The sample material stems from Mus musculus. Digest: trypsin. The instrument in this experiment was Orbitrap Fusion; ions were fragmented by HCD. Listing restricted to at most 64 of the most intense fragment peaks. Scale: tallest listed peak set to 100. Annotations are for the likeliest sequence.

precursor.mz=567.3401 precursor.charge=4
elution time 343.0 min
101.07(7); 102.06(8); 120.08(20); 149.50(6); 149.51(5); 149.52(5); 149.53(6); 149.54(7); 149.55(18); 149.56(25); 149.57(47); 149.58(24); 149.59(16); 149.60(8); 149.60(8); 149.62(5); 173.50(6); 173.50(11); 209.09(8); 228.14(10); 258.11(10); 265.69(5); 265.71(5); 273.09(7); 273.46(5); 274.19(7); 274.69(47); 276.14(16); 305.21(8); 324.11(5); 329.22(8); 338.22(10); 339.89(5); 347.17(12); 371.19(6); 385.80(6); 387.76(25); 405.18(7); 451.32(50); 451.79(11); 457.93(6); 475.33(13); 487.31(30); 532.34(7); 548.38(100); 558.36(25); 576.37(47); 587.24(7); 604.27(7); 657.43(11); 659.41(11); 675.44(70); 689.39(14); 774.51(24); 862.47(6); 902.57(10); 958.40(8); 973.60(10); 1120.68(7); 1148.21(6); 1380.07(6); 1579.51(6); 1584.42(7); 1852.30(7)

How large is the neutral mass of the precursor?
2265.331 Da, which is the difference m/z − 1.00728 multiplied by 4.

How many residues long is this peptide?
Residues: 15.

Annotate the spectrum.
y(1) +K(+304.21) (451.32), y(2) +P (548.38), y(2)^2 (274.69), b(2) +(+304.21)-GL (475.33), b(3) +T (576.37), b(4) +V (675.44), b(5) +V (774.51), b(6) +Q (902.57), b(7) +A (973.60), b(8) +F (1120.68), y(3)-H2O (659.41), b(3)-H2O (558.36), b(4)-H2O (657.43), internal VQ (228.14), internal QE (258.11), internal FQ (276.14), internal QAF (347.17), internal QEL (371.19), internal FQE (405.18), imm(Q) (101.07), imm(E) (102.06), imm(F) (120.08), whole tag (305.21)

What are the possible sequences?
(+304.21)-GLTVVQAFQELVEPK(+304.21)
Match confidence: 0.99

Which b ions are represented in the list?
b2, b3, b4, b5, b6, b7 and b8.

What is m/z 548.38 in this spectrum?
m/z 548.38 represents y(2), namely the last 2 residues (PK), charge 1+.

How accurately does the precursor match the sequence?
Taking 567.3380 as the calculated m/z, the error equals +3.7 ppm.